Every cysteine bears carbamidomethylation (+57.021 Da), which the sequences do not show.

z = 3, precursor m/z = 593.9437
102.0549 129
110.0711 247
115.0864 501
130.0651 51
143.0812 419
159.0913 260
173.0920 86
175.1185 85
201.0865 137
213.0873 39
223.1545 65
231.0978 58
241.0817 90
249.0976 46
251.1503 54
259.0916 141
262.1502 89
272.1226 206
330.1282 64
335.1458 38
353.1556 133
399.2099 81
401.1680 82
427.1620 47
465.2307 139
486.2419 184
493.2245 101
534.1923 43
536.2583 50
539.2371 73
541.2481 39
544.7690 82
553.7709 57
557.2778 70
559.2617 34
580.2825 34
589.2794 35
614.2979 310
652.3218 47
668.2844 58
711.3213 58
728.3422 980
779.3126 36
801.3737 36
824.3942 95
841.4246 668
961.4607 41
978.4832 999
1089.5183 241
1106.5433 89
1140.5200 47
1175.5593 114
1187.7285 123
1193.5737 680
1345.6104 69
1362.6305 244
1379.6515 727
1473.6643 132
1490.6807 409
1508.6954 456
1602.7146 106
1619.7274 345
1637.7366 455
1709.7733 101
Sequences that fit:
* AAEEWSQHINGASHSR - 99%
PTMs: none
Precursor error: +0.5 ppm
Explained intensity: 88%
Cleavages seen: 14 of 15
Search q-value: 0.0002
Ions assigned: y1 175.1185, y2 262.1502, y3 399.2099, y4 486.2419, y5 557.2778, y6 614.2979, y7 728.3422, y8 841.4246, y9 978.4832, y10 1106.5433, y10++ 553.7709, y11 1193.5737, y12 1379.6515, y13 1508.6954, y14 1637.7366, b2 143.0812, b3 272.1226, b4 401.1680, y7-NH3 711.3213, y8-NH3 824.3942, y9-NH3 961.4607, y10-NH3 1089.5183, y10-H2O++ 544.7690, y11-H2O 1175.5593, y12-NH3 1362.6305, y13-H2O 1490.6807, y14-H2O 1619.7274, a2 115.0864, AE-CO internal 173.0920, AE internal 201.0865, HI-CO internal 223.1545, EE-CO internal 231.0978, EE-H2O internal 241.0817, HI internal 251.1503, EE internal 259.0916, AEE internal 330.1282, SQH-H2O internal 335.1458, SQH internal 353.1556, WSQH internal 539.2371, imm(E) 102.0549, imm(H) 110.0711, imm(W) 159.0913

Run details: Protein cleavage by trypsin. Acquisition was done on Orbitrap Fusion Lumos.